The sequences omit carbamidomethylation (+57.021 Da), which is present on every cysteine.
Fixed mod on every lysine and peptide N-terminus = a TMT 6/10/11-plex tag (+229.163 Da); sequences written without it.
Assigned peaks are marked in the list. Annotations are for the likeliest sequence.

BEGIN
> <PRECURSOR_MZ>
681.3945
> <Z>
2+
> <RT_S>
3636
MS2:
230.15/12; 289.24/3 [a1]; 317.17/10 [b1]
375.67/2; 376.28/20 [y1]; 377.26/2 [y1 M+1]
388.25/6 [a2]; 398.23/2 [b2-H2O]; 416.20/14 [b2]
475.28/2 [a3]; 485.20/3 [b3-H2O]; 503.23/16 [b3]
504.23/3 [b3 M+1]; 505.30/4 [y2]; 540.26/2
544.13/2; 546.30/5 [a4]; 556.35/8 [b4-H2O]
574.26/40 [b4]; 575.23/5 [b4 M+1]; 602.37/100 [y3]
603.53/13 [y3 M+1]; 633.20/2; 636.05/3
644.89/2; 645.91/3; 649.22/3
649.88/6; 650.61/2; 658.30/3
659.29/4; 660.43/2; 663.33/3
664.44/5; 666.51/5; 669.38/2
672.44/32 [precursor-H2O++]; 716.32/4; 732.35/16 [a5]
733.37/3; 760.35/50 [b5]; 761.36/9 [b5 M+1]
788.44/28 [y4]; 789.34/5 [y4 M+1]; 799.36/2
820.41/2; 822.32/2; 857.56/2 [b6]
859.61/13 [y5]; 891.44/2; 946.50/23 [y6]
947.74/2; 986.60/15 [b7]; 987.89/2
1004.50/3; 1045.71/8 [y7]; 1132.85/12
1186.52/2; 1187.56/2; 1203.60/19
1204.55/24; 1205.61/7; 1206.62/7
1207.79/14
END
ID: SVSAWPEK
Est. probability: 99%
Other contenders: none in contention
Formula: C57[13C]8H102N12[15N]2O17 | Matched intensity: 73% | Bond coverage: 7 of 7 | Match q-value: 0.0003 | Source protein: Cytosolic non-specific dipeptidase (CNDP2, Q96KP4) | Organism: Homo sapiens | Residues the ladder does not order: none

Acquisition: Taxonomy: Homo sapiens. The proteins underwent trypsin digestion. Setup: Orbitrap Fusion Lumos, CID. Expect fragment mass errors of up to 0.5 m/z.